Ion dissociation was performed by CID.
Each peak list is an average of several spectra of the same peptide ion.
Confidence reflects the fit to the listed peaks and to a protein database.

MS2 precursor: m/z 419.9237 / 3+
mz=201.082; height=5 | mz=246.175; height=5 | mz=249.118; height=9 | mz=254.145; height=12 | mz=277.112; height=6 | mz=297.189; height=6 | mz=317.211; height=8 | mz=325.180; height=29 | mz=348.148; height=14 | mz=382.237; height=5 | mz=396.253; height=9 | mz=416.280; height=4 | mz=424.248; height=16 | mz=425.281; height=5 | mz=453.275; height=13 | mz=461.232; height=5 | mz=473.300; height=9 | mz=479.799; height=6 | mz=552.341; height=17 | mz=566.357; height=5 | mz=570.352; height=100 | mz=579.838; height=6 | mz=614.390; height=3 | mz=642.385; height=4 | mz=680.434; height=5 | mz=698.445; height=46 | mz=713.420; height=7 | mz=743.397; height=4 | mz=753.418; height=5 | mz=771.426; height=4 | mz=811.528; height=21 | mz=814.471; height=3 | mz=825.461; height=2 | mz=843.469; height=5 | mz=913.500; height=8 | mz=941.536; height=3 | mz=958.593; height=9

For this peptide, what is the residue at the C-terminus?
K (lysine).

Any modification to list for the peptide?
No reportable modification.

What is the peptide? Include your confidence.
{"VAEFLKPGVAVK": 0.99}

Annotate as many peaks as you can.
201.082 internal AE, 246.175 y2, 249.118 internal EF-CO, 254.145 internal PGV, 277.112 internal EF, 317.211 y3, 325.180 internal PGVA, 348.148 internal AEF, 382.237 internal KPGV, 396.253 internal LKPG, 416.280 y4, 424.248 internal PGVAV, 461.232 internal AEFL, 473.300 y5, 479.799 y9^2+, 570.352 y6, 579.838 y11^2+, 698.445 y7, 811.528 y8, 941.536 b9, 958.593 y9